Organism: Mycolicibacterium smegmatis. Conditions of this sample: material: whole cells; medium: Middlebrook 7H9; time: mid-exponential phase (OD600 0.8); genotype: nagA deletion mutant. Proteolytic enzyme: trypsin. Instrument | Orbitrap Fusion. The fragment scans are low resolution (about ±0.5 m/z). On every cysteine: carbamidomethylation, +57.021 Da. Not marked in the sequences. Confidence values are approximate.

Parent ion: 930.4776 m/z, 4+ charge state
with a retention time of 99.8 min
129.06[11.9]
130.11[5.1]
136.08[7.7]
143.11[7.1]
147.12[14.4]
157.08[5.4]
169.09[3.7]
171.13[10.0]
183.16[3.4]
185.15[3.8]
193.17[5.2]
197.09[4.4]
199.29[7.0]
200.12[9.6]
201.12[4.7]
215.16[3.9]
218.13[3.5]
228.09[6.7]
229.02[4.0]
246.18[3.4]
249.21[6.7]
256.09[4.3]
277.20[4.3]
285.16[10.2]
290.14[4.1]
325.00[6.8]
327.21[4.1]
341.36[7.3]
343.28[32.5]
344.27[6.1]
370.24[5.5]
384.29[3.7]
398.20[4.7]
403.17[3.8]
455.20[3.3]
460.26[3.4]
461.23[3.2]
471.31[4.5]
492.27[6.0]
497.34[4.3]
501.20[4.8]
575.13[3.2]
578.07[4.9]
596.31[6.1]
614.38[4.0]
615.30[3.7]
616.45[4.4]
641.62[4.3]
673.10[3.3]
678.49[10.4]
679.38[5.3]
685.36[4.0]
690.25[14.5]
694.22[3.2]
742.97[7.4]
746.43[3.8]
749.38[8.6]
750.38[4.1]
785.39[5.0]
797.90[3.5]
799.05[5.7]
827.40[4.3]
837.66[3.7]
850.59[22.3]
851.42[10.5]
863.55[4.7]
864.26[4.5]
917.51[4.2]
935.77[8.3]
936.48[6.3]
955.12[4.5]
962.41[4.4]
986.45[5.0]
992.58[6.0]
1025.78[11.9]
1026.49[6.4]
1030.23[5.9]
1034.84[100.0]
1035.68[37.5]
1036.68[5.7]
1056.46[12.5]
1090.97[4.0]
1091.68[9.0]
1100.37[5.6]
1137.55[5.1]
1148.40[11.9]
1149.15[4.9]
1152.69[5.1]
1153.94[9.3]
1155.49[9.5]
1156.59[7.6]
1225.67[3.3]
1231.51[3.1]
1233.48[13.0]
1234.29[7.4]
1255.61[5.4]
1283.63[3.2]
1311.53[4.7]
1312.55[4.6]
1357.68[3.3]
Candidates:
#1 YLDGM[+15.9949]SDEEVVGLNIPTGIPLRYDLDENLKPVK	99%
PTMs: oxidation on M5 | Error: +0.0 ppm | Share of listed intensity explained: 41% | Cleavages seen: 14 of 32 | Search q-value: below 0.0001 | Protein: 2,3-bisphosphoglycerate-dependent phosphoglycerate mutase (gpmA, A0QR00) | Residues: 190-222 | Observed mass: 3717.881 Da
Peak identities: y1-H2O+ 129.06 | y1+ 147.12 | y2+ 246.18 | a2+ 249.21 | b2+ 277.20 | y3+ 343.28 | y4+ 471.31 | b5+ 596.31 | y18+++ 690.25 | y7+ 827.40 | y14++ 850.59 | y16++ 935.77 | y18-H2O++ 1025.78 | y18++ 1034.84 | b9+ 1056.46 | y20++ or y31+++ 1148.40 | b10+ 1155.49 | b10+ M+1 1156.59 | y22++ 1233.48 | b12+ 1311.53 | b12+ M+1 1312.55